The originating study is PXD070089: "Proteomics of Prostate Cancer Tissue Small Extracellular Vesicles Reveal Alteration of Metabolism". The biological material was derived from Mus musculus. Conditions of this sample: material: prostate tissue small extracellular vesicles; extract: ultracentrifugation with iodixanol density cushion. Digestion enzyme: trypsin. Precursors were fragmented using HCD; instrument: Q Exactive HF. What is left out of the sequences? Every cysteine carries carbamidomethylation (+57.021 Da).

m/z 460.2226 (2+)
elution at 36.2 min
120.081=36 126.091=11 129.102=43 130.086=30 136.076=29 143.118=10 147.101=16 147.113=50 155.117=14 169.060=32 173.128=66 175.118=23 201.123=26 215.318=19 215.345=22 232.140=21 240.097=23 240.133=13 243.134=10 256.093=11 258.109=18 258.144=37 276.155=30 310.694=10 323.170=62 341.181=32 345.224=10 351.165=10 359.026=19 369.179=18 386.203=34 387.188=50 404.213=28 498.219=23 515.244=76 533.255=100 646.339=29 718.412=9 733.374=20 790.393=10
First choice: EGSLEQEK
Confidence: 99%
Could also be: none in contention
Modified residues: none; Theoretical neutral mass: 918.4294 Da; Error: +1.3 ppm; Cleavage: one end was not made by the enzyme; Order taken from the database: none
Fragment matches:
* 533.255 = y4
* 515.244 = y4-H2O
* 173.128 = int(SL-CO)
* 387.188 = b4
* 147.113 = y1
* 129.102 = y1-H2O
* 258.144 = y2-H2O
* 386.203 = y3-H2O
* 169.060 = b2-H2O
* 130.086 = y1-NH3
* 276.155 = y2
* 646.339 = y5
* 404.213 = y3
* 201.123 = int(SL)
* 240.097 = int(EQ-H2O)
* 498.219 = b5-H2O
* 733.374 = y6
* 369.179 = b4-H2O
* 258.109 = int(EQ)
* 256.093 = b3-H2O
* 243.134 = int(LE)
* 790.393 = y7